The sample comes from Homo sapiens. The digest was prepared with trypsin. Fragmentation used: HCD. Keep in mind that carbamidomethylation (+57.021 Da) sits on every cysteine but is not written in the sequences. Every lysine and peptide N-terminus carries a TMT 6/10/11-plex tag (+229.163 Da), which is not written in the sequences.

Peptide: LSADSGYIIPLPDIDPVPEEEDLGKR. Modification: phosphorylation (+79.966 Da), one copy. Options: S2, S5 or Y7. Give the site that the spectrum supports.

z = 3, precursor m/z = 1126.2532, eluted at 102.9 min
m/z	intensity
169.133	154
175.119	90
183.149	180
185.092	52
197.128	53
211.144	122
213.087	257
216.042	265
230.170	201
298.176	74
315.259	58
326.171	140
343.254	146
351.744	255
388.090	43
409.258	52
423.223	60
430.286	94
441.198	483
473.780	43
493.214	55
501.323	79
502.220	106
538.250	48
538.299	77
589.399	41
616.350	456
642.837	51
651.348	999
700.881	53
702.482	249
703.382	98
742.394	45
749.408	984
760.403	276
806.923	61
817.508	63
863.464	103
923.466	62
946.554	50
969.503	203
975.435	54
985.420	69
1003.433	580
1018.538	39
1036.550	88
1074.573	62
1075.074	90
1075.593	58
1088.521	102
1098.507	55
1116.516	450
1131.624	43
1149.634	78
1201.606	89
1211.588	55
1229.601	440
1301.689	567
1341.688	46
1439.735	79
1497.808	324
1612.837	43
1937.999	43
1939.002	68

Supporting ion data: b5 at 703.382 and b6 at 760.403. Fit: Y7, not S5. What is seen for b4 at 616.350, b5 at 703.382 and b6 at 760.403 fits Y7 and does not fit S2. Site assignment: Y7 (LSADSGY[+79.9663]IIPLPDIDPVPEEEDLGKR).

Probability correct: 99%
Explained peaks: 169.133 = int(PV-CO); 175.119 = y1; 183.149 = int(IP-CO); 185.092 = int(PD-CO); 197.128 = int(PV); 211.144 = int(IP); 213.087 = int(PD); 216.042 = immonium Y(ph); 230.170 = cleaved tag; 315.259 = a1; 326.171 = int(LPD); 343.254 = b1; 351.744 = y4^2+; 388.090 = int(SGY[+79.9663]); 409.258 = y5^2+; 423.223 = int(PLPD); 430.286 = b2; 441.198 = int(PDID); 473.780 = y6^2+; 501.323 = b3; 538.250 = int(PDIDP); 538.299 = y7^2+; 589.399 = y3; 616.350 = b4; 642.837 = y9-NH3^2+; 651.348 = y9^2+; 700.881 = y10^2+; 702.482 = y4; 703.382 = b5; 742.394 = b6-H2O; 749.408 = y11^2+; 760.403 = b6; 806.923 = y12^2+; 817.508 = y5; 863.464 = y13^2+; 946.554 = y6; 969.503 = y15^2+; 975.435 = a7; 985.420 = b7-H2O; 1003.433 = b7; 1074.573 = y17^2+; 1075.074 = y17^2+ isotope; 1075.593 = y7; 1088.521 = a8; 1098.507 = b8-H2O; 1116.516 = b8; 1201.606 = a9; 1211.588 = b9-H2O; 1229.601 = b9; 1301.689 = y9; 1439.735 = b11; 1497.808 = y11; 1612.837 = y12; 1937.999 = y15; 1939.002 = y15 isotope